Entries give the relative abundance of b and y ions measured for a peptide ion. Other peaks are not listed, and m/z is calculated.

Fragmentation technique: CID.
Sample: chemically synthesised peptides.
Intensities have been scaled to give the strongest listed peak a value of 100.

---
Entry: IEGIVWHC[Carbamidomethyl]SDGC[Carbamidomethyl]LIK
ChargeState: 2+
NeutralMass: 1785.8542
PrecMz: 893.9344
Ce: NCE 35
mass: [260.197, 300.155, 373.281, 413.239, 418.227, 476.715, 498.242, 512.308, 533.312, 541.758, 545.244, 590.333, 599.271, 638.284, 687.818, 698.387, 705.360, 707.798, 744.360, 764.340, 772.871, 792.392, 820.882, 835.446, 837.392, 952.423, 995.477, 1082.509, 1089.482, 1197.536, 1254.557, 1275.561, 1374.629, 1414.588, 1527.672, 1544.735, 1640.756]
rel_int: [1.6, 11.7, 3.5, 6.1, 0.4, 0.8, 2.3, 6.3, 3.3, 3.5, 16.4, 48.1, 5.3, 18.5, 26.9, 25.5, 8.3, 6.7, 10.1, 7.1, 90.4, 24.1, 10.3, 27.4, 14.5, 52.8, 12.7, 5.6, 93.2, 45.8, 2.6, 100.0, 37.7, 5.9, 8.8, 4.2, 14.2]
label: ["y2", "b3", "y3", "b4", "b7^2", "y8^2", "b8^2", "b5", "y4", "b9^2", "y9^2", "y5", "b10^2", "y10^2", "y11^2", "b6", "y6", "b12^2", "y12^2", "b13^2", "y13^2", "y7", "b14^2", "b7", "y14^2", "y8", "b8", "b9", "y9", "b10", "b11", "y10", "y11", "b12", "b13", "y13", "b14"]

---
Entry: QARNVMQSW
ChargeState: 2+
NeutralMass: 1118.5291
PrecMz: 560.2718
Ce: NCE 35
mass: [200.103, 205.097, 285.161, 292.129, 350.682, 356.204, 414.711, 420.188, 458.227, 460.724, 470.247, 496.243, 551.228, 569.315, 650.297, 700.356, 764.340, 828.414, 915.447, 920.441, 991.478]
rel_int: [0.3, 3.0, 0.3, 4.1, 1.0, 1.7, 19.3, 0.6, 21.6, 3.7, 1.8, 4.3, 100.0, 0.5, 1.5, 1.3, 0.6, 4.4, 2.8, 0.4, 1.1]
label: ["b2", "y1", "b5^2", "y2", "b6^2", "b3", "b7^2", "y3", "b8^2", "y7^2", "b4", "y8^2", "y4", "b5", "y5", "b6", "y6", "b7", "b8", "y7", "y8"]

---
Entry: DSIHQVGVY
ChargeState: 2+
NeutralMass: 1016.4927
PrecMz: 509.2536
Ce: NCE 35
mass: [182.081, 203.066, 227.108, 281.150, 291.138, 316.150, 338.171, 340.672, 351.682, 369.182, 408.224, 418.717, 437.239, 451.740, 453.209, 565.298, 581.268, 680.336, 702.357, 737.358, 815.441, 836.426]
rel_int: [43.8, 0.6, 0.1, 3.8, 0.1, 0.3, 8.3, 0.4, 0.2, 1.2, 0.7, 35.0, 1.7, 0.6, 1.8, 1.5, 2.3, 22.5, 3.3, 9.9, 1.7, 100.0]
label: ["y1", "b2", "b4^2", "y2", "b5^2", "b3", "y3", "b6^2", "y6^2", "b7^2", "y7^2", "b8^2", "y4", "y8^2", "b4", "y5", "b5", "b6", "y6", "b7", "y7", "b8"]

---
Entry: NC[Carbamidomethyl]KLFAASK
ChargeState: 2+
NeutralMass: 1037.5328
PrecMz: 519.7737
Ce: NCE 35
mass: [147.113, 188.613, 234.145, 262.147, 275.081, 305.182, 332.168, 367.686, 376.219, 382.737, 403.176, 403.205, 446.721, 462.752, 516.260, 523.287, 636.372, 663.328, 734.365, 764.466, 805.403, 892.435, 924.497]
rel_int: [0.8, 0.3, 18.3, 0.8, 29.6, 16.2, 1.6, 1.0, 25.4, 12.7, 9.7, 9.7, 3.3, 90.4, 0.1, 10.9, 100.0, 9.0, 8.5, 77.7, 16.3, 14.1, 2.9]
label: ["y1", "y4^2", "y2", "y5^2", "b2", "y3", "b5^2", "b6^2", "y4", "y7^2", "b3", "b7^2", "b8^2", "y8^2", "b4", "y5", "y6", "b5", "b6", "y7", "b7", "b8", "y8"]

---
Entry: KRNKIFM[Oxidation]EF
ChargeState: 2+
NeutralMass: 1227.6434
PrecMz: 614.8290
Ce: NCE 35
mass: [264.174, 285.203, 295.129, 394.250, 399.246, 442.164, 467.768, 527.341, 532.289, 550.781, 589.233, 640.425, 702.317, 787.494, 830.412, 934.529, 944.455, 1063.572, 1100.556]
rel_int: [0.3, 4.0, 9.7, 4.6, 12.4, 11.8, 26.4, 15.9, 100.0, 15.7, 19.8, 25.1, 1.7, 15.9, 14.9, 7.3, 3.8, 1.3, 3.4]
label: ["b4^2", "b2", "y2", "b6^2", "b3", "y3", "b7^2", "b4", "b8^2", "y8^2", "y4", "b5", "y5", "b6", "y6", "b7", "y7", "b8", "y8"]

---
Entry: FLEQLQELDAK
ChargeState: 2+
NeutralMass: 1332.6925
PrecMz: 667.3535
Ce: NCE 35
mass: [218.150, 261.160, 333.177, 352.185, 390.202, 408.727, 446.261, 472.756, 518.261, 537.277, 575.304, 593.819, 631.345, 703.362, 759.404, 816.446, 888.446, 944.505, 1001.530, 1073.547, 1116.557, 1186.631, 1187.594]
rel_int: [12.9, 28.4, 35.6, 0.4, 14.3, 1.7, 24.3, 1.5, 16.9, 27.1, 49.6, 13.3, 38.5, 71.5, 17.8, 53.4, 15.8, 59.3, 31.0, 100.0, 27.2, 2.6, 10.8]
label: ["y2", "b2", "y3", "y6^2", "b3", "y7^2", "y4", "y8^2", "b4", "y9^2", "y5", "y10^2", "b5", "y6", "b6", "y7", "b7", "y8", "b8", "y9", "b9", "y10", "b10"]

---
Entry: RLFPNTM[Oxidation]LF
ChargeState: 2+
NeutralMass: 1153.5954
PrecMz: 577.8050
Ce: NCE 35
mass: [166.086, 270.192, 279.170, 365.206, 417.261, 426.206, 438.723, 495.266, 514.314, 527.253, 628.357, 641.296, 729.404, 738.349, 876.440, 885.417, 989.524, 998.502]
rel_int: [3.1, 4.3, 13.9, 3.6, 61.1, 4.1, 18.5, 100.0, 1.2, 3.8, 4.8, 0.7, 7.1, 52.2, 36.7, 6.3, 21.9, 0.1]
label: ["y1", "b2", "y2", "b6^2", "b3", "y3", "b7^2", "b8^2", "b4", "y4", "b5", "y5", "b6", "y6", "b7", "y7", "b8", "y8"]

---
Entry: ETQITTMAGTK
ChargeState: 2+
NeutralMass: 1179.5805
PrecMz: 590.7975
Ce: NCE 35
mass: [231.098, 248.160, 305.182, 355.181, 359.156, 376.219, 472.240, 475.752, 507.260, 526.276, 608.307, 674.336, 709.355, 805.376, 822.439, 876.413, 933.435, 950.498, 1034.482]
rel_int: [1.4, 1.9, 10.9, 0.6, 5.4, 12.8, 9.2, 8.0, 17.4, 2.4, 42.0, 1.1, 100.0, 2.3, 26.6, 2.7, 1.1, 7.8, 1.9]
label: ["b2", "y2", "y3", "y7^2", "b3", "y4", "b4", "y9^2", "y5", "y10^2", "y6", "b6", "y7", "b7", "y8", "b8", "b9", "y9", "b10"]

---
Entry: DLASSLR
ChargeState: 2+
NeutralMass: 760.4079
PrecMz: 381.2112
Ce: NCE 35
mass: [175.119, 229.118, 231.637, 267.156, 288.203, 300.155, 323.698, 375.235, 387.187, 462.267, 474.219, 533.304, 587.304, 646.388]
rel_int: [1.1, 46.3, 0.1, 0.5, 1.4, 20.2, 0.9, 6.5, 1.4, 41.6, 0.4, 100.0, 0.5, 0.1]
label: ["y1", "b2", "y4^2", "y5^2", "y2", "b3", "y6^2", "y3", "b4", "y4", "b5", "y5", "b6", "y6"]

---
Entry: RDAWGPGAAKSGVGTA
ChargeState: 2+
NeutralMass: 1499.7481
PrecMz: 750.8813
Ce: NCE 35
mass: [248.124, 272.135, 343.172, 347.193, 381.211, 404.214, 406.196, 441.714, 458.248, 491.246, 505.762, 529.252, 549.278, 586.273, 615.317, 619.341, 627.323, 655.834, 683.326, 690.378, 706.357, 740.347, 761.415, 811.385, 818.437, 882.422, 915.489, 972.511, 1010.517, 1097.549, 1154.570, 1158.590, 1229.627, 1253.639, 1310.660, 1344.654]
rel_int: [1.6, 16.3, 10.8, 1.4, 1.3, 2.2, 2.3, 1.1, 0.8, 10.0, 1.9, 65.4, 16.3, 59.9, 12.1, 47.4, 22.3, 8.6, 20.8, 26.3, 56.2, 5.7, 2.3, 89.1, 3.0, 100.0, 19.9, 29.9, 94.6, 16.6, 6.4, 5.6, 23.8, 7.0, 2.5, 1.9]
label: ["y3", "b2", "b3", "y4", "y9^2", "y5", "b8^2", "b9^2", "y11^2", "y6", "b10^2", "b4", "b11^2", "b5", "y14^2", "y7", "b13^2", "b14^2", "b6", "y8", "b15^2", "b7", "y9", "b8", "y10", "b9", "y11", "y12", "b10", "b11", "b12", "y13", "y14", "b13", "b14", "y15"]

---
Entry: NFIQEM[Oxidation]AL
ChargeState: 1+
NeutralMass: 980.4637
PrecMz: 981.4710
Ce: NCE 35
mass: [350.174, 375.203, 479.217, 503.261, 607.276, 632.304, 720.360, 779.339, 850.376, 867.428]
rel_int: [2.5, 6.7, 7.5, 3.7, 28.9, 22.7, 36.1, 41.2, 100.0, 5.4]
label: ["y3", "b3", "y4", "b4", "y5", "b5", "y6", "b6", "b7", "y7"]